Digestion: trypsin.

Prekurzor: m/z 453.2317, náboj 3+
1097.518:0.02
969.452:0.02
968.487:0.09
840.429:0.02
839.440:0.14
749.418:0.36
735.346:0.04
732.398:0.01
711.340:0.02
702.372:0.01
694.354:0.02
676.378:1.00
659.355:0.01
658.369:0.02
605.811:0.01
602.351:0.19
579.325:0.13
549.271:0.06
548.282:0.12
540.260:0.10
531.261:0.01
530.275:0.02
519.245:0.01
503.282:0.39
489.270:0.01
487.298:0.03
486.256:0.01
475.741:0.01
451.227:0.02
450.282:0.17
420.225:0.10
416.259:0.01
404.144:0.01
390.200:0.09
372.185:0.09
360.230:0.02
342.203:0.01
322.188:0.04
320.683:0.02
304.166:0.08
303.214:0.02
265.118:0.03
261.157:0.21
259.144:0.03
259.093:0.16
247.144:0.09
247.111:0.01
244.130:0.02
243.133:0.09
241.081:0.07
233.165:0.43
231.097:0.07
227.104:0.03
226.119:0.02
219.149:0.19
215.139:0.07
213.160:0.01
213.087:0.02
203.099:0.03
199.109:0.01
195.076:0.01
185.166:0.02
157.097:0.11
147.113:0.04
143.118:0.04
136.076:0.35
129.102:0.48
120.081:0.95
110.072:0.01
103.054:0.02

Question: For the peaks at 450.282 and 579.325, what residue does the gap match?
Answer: A residue mass of 129.043, that of glutamate (E), matches the observed gap of 129.043.

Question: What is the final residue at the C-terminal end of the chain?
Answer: K = lysine.

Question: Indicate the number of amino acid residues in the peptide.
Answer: Peptide length = 10 residues.

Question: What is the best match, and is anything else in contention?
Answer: FIEEYPEFRK, probability 0.99

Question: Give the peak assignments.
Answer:
676.378: y_5+
120.081: imm F
129.102: y_1-H2O+
233.165: a_2+
136.076: imm Y
261.157: b_2+
450.282: y_3+
259.093: int. EE
839.440: y_6+
579.325: y_4+
540.260: y_8-H2O++
420.225: y_6++
243.133: int. IE
390.200: b_3+
968.487: y_7+
215.139: int. IE-CO
241.081: int. EE-H2O
231.097: int. EE-CO
549.271: y_8++
147.113: y_1+
227.104: int. PE
530.275: int. PEFR
658.369: y_5-H2O+
1097.518: y_8+
303.214: y_2+
659.355: y_5-NH3+
475.741: y_7-H2O++
605.811: y_9++
199.109: int. PE-CO
519.245: b_4+

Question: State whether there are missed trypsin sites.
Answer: Cleavage was missed after R9, for a total of 1.

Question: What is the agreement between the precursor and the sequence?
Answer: That is an error of +1.4 ppm, since the calculated m/z is 453.2311.

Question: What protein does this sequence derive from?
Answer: Vacuolar protein sorting-associated protein 45 (SMACR_05365, A0A8S8ZLG8), residues 328 to 337.

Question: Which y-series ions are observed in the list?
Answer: y1, y2, y3, y4, y5, y6, y7, y8 and y9.